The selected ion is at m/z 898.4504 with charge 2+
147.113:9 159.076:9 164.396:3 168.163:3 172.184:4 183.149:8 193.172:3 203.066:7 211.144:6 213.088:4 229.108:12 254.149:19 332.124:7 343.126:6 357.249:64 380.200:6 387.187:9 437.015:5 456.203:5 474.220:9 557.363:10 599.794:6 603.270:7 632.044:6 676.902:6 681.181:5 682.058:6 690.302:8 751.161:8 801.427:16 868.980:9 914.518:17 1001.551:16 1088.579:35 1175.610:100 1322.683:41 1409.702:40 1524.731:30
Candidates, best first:
- GTLDSFSSSLEDSLPIK: 0.99
Modifications: none | Calculated mass: 1794.8887 Da | Precursor mass error: -1.4 ppm | Matched intensity: 83% | Bonds covered: 12 of 16 | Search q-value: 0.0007 | Order not shown by the fragments: G1-T2, E11-D12, S13-L14, P15-I16
Ion assignments:
147.113 9 y1
159.076 9 b2
164.396 3 ?
168.163 3 ?
172.184 4 ?
183.149 8 int LP-CO
193.172 3 ?
203.066 7 int DS
211.144 6 int LP
213.088 4 ?
229.108 12 ?
254.149 19 b3-H2O
332.124 7 ?
343.126 6 ?
357.249 64 y3
380.200 6 ?
387.187 9 b4
437.015 5 ?
456.203 5 b5-H2O
474.220 9 b5
557.363 10 y5
599.794 6 ?
603.270 7 b6-H2O
632.044 6 ?
676.902 6 ?
681.181 5 ?
682.058 6 ?
690.302 8 b7-H2O
751.161 8 ?
801.427 16 y7
868.980 9 ?
914.518 17 y8
1001.551 16 y9
1088.579 35 y10
1175.610 100 y11
1322.683 41 y12
1409.702 40 y13
1524.731 30 y14

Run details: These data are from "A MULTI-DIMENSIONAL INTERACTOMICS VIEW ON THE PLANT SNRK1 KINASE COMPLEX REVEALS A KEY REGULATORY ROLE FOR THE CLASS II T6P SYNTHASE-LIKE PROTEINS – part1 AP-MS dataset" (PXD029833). Species: Arabidopsis thaliana. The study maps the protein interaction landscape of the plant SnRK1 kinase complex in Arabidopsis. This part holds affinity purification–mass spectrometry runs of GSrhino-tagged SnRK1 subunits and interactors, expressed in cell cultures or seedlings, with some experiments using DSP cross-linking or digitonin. Enzymatic digestion was performed using trypsin.